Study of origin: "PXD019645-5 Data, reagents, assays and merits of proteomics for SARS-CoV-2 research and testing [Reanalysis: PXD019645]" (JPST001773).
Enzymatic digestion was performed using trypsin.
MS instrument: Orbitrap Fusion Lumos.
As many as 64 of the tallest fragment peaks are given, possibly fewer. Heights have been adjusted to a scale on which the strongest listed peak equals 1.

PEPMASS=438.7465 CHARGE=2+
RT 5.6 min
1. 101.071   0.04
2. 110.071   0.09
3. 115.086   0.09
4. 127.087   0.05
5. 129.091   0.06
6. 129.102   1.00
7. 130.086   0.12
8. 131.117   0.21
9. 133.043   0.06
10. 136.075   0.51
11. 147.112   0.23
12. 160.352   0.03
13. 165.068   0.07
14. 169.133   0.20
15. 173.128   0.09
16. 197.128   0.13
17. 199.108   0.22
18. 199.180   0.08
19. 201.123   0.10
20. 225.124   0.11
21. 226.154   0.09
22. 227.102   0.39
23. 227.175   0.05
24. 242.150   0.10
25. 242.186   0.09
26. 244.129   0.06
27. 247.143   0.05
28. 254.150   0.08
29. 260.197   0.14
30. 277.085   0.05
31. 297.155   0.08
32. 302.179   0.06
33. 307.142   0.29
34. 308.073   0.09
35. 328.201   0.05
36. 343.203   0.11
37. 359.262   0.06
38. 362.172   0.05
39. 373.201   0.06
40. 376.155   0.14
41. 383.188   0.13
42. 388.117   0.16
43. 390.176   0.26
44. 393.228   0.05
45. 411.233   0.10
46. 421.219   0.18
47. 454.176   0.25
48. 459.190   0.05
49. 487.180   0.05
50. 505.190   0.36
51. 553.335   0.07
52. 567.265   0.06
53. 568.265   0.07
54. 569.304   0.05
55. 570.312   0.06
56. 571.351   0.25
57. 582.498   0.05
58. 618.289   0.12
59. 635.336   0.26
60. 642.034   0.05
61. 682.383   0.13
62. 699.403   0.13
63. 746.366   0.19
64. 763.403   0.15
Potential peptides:
1. LQEM(ox)VLK, probability 0.50
2. LQEM(ox)VIK, probability 0.50
Fragment ions (best match):
m/z 101.071: imm(Q)
m/z 129.102: y1-H2O
m/z 130.086: y1-NH3
m/z 147.112: y1
m/z 225.124: b2-NH3
m/z 242.150: b2
m/z 242.186: y2-H2O
m/z 260.197: y2
m/z 343.203: a3
m/z 359.262: y3
m/z 373.201: y6-H2O²⁺
m/z 635.336: y5
m/z 699.403: y6-CH4SO
m/z 746.366: y6-NH3
m/z 763.403: y6